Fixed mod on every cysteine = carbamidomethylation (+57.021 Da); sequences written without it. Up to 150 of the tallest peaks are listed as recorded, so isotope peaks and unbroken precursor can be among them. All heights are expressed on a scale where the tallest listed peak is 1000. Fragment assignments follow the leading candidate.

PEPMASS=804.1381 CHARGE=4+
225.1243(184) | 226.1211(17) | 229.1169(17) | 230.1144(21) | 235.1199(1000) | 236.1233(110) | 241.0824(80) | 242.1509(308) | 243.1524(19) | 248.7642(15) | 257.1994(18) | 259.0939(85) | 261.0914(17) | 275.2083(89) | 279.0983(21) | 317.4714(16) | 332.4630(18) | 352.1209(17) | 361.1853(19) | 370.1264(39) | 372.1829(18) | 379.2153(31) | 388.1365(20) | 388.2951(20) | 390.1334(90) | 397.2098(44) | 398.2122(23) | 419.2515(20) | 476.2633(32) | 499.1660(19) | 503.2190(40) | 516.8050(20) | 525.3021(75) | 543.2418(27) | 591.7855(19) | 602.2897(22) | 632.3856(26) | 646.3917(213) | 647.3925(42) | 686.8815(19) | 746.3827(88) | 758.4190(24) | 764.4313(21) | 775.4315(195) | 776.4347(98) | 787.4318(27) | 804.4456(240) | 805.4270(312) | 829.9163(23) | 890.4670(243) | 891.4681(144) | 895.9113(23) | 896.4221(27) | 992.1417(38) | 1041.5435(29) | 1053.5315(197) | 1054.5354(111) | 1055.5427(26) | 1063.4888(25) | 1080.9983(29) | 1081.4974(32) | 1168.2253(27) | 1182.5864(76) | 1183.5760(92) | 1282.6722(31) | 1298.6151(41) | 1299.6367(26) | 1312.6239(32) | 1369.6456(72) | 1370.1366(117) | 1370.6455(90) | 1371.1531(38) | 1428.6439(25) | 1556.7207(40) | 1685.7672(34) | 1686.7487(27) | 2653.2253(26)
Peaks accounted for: [(225.1243, "b2-NH3"), (226.1211, "internal QP"), (235.1199, "internal PH"), (236.1233, "internal PH+i"), (241.0824, "internal EE-H2O"), (242.1509, "b2"), (243.1524, "b2+i"), (257.1994, "y2-H2O"), (259.0939, "internal EE"), (275.2083, "y2"), (279.0983, "internal YD"), (370.1264, "internal EEE-H2O"), (379.2153, "y7-H2O(2+)"), (388.1365, "internal EEE"), (388.2951, "y3"), (397.2098, "internal PGLE"), (398.2122, "internal PGLE+i"), (476.2633, "b4"), (525.3021, "internal PGLEK"), (591.7855, "y10(2+)"), (646.3917, "y6"), (647.3925, "y6+i"), (758.4190, "y7-NH3"), (775.4315, "y7"), (776.4347, "y7+i"), (890.4670, "y8"), (891.4681, "y8+i"), (1053.5315, "y9"), (1054.5354, "y9+i"), (1055.5427, "y9+2i"), (1080.9983, "b18(2+)"), (1081.4974, "b18(2+)+i"), (1182.5864, "y10"), (1369.6456, "y23(2+)"), (1370.1366, "y23(2+)+i"), (1370.6455, "y23(2+)+2i"), (1371.1531, "y23(2+)+3i")]
Leading candidate: LQPHPGLEKKEEEEEEEEYDEGSNLKK
Confidence: 90%
Alternative assignments: none close
Elemental formula: C137H213N35O54
Error: +7.3 ppm
Matched intensity: 70%
Cleavages seen: 9 of 26
Taxon: Homo sapiens
Stretches of unproven order: L1-Q2, P3-H4, P5-E17, G22-N24

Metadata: The sample is from Homo sapiens. Sample conditions: material: colon mucosa biopsy (sigmoid); clinical group: ulcerative colitis (non-inflamed tissue); method: nanoLC C18, Q Exactive Plus, positive DDA, label-free. The proteins had been digested by trypsin. Fragmentation: HCD.